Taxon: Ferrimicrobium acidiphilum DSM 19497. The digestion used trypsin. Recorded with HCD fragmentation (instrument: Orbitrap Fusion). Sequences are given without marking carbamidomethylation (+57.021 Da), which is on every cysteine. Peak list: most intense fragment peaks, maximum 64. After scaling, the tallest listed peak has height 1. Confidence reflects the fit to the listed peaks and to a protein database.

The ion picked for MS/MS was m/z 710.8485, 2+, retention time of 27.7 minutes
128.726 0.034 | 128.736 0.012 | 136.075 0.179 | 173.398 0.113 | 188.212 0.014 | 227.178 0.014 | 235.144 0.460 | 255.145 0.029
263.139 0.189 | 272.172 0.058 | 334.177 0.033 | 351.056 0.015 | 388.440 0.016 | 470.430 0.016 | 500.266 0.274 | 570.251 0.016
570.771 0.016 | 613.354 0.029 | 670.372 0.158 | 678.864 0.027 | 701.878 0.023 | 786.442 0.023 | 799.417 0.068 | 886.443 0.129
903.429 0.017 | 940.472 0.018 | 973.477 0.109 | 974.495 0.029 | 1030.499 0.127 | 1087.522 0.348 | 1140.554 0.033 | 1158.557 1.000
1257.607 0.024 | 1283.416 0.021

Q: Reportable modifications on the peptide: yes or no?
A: No, nothing to report.

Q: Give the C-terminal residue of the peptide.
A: That is arginine (R).

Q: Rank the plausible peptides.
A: YVAGGSSEGLPMPR (firm, 99%)

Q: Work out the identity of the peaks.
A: 136.075 = immonium Y; 235.144 = a2; 255.145 = y2-NH3; 263.139 = b2; 272.172 = y2; 334.177 = b3; 500.266 = y4; 570.771 = y12-H2O 2+; 613.354 = y5; 670.372 = y6; 799.417 = y7; 886.443 = y8; 903.429 = b10-H2O; 973.477 = y9; 1030.499 = y10; 1087.522 = y11; 1140.554 = y12-H2O; 1158.557 = y12

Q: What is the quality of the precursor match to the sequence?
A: The expected m/z is 710.8481, making the error +0.6 ppm.

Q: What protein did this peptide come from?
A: Undecaprenyl-phosphate mannosyltransferase (FEAC_23820, A0A0D8FRK5), residues 126 to 139.